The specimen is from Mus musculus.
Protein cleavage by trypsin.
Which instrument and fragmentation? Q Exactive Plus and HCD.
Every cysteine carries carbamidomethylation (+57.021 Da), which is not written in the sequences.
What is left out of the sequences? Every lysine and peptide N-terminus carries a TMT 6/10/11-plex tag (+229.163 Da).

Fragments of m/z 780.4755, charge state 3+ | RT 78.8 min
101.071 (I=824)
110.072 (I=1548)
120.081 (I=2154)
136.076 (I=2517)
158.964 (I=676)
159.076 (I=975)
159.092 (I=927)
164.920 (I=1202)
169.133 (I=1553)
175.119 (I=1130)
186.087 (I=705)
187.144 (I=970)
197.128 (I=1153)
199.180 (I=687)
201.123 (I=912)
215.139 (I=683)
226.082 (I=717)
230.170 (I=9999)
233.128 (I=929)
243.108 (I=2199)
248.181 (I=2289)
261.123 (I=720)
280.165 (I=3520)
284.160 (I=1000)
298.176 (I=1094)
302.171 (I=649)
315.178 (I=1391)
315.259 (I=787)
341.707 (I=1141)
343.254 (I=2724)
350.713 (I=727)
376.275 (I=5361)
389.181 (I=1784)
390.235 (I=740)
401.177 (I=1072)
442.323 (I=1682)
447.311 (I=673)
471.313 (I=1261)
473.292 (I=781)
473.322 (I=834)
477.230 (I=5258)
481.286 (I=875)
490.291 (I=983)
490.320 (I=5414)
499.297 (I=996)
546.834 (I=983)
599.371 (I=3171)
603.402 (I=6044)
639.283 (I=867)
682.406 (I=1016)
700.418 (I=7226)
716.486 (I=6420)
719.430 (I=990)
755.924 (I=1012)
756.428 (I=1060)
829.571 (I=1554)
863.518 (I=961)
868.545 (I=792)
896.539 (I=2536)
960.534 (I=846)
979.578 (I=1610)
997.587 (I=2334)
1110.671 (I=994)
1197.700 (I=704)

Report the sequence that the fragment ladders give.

The precursor m/z of 780.4755 at charge 3+ translates to a neutral mass of 2338.405 Da.

y series read C-terminus first; origin at water plus a proton (19.018):
y1 376.275: +357.257 = K(+229.16)
y2 490.320: +114.045 = N
y3 603.402: +113.082 = L/I
y4 716.486: +113.084 = L/I
y5 829.571: +113.085 = L/I
From the final y ion to the whole peptide (MH+): 1509.84 = a gap, left open

b ions: N-terminus first, starting mass one proton (1.007):
b1 343.254: +342.247 = L/I with the terminal +229.16
b(n) 471.313: +128.059 = a gap, perhaps Q, or A + G
b(n) 599.371: +128.058 = Q
b(n) 700.418: +101.047 = T
b(n) 896.539: +196.121 = a gap, perhaps P + V
b(n) 997.587: +101.048 = T
b(n) 1110.671: +113.084 = L/I
b(n) 1197.700: +87.029 = S

Across the two ladders, b 1197.700 to the complement of y 829.571: 313.15 = a gap, left open

Putting the steps together: L(128.059 Da)QT(196.121 Da)TLS(313.15 Da)LLLNK. This is not a full sequence. Read L as L or I.

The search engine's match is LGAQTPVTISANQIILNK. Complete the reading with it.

Gap 128.059 -> GA (128.059)
Gap 196.121 -> PV (196.121)
Gap 313.15 -> ANQ (313.139)
The peptide's calculated mass is 2338.399 Da.

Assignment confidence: strong
Peak labels: 230.170: whole tag, 700.418: b5, 716.486: y4, 603.402: y3, 490.320: y2, 376.275: y1, 280.165: internal TPV-H2O, 599.371: b4, 343.254: b1, 896.539: b7, 997.587: b8, 243.108: internal NQ, 979.578: b8-H2O, 829.571: y5, 169.133: internal PV-CO, 471.313: b3, 197.128: internal PV, 298.176: internal TPV, 401.177: internal SANQ, 682.406: b5-H2O, 284.160: internal TIS-H2O, 1110.671: b9, 159.076: internal SA, 187.144: internal TI-CO, 201.123: internal VT, 101.071: immonium Q, 868.545: a7, 315.259: a1, 473.292: y2-NH3, 186.087: internal AN, 1197.700: b10, 215.139: internal TI, 302.171: internal TIS